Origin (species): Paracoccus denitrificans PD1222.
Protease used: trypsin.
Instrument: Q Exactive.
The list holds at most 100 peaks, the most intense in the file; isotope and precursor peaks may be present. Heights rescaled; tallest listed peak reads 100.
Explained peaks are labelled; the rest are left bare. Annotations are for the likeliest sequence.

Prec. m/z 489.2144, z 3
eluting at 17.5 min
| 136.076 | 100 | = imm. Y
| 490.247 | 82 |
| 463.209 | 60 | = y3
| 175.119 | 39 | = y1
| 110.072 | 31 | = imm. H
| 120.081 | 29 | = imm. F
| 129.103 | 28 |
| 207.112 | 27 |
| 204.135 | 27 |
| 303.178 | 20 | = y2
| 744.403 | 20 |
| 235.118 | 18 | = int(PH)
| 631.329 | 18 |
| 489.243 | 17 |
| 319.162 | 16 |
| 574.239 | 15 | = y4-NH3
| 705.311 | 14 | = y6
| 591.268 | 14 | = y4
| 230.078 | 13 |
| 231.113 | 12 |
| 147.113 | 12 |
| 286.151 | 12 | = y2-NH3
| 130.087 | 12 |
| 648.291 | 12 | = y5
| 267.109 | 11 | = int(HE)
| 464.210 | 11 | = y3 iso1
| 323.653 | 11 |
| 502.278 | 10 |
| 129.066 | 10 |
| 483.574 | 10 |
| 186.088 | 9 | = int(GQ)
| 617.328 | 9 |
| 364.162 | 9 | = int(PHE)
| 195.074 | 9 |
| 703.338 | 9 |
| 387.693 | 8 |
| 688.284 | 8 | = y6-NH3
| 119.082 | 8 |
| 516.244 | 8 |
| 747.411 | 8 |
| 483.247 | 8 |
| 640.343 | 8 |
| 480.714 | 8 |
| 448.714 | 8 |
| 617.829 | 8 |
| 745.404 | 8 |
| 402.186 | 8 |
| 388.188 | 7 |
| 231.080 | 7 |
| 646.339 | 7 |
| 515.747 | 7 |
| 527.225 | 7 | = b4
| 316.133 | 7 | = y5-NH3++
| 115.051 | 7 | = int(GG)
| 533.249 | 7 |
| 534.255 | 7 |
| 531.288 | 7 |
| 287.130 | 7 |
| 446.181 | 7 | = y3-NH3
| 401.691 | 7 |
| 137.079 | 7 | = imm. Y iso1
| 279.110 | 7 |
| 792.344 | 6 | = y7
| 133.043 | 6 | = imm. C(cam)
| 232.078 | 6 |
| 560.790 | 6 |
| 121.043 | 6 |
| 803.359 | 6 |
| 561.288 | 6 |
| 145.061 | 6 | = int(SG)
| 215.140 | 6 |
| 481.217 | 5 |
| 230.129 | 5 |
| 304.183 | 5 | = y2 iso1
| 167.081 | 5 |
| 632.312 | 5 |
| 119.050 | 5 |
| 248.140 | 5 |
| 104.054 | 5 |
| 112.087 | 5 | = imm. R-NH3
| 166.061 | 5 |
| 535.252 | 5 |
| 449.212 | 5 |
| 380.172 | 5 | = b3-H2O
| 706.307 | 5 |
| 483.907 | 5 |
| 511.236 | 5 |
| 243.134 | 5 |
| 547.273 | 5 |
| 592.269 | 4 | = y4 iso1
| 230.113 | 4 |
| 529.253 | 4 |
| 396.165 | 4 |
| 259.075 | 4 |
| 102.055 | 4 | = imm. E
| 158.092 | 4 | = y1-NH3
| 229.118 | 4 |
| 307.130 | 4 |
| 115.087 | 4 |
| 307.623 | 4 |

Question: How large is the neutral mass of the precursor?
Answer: Neutral mass: 1464.621 Da; formula: (m/z − 1.00728) × 3.

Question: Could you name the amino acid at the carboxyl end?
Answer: Arginine (R).

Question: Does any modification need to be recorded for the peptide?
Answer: Yes, namely carbamidomethylation on C10.

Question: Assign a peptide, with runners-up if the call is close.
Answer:
* YPHEFSGGQC[Carbamidomethyl]QR (99%)

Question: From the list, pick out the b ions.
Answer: b4.

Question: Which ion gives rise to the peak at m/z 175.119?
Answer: m/z 175.119: y1, the last residue (R), charge 1+.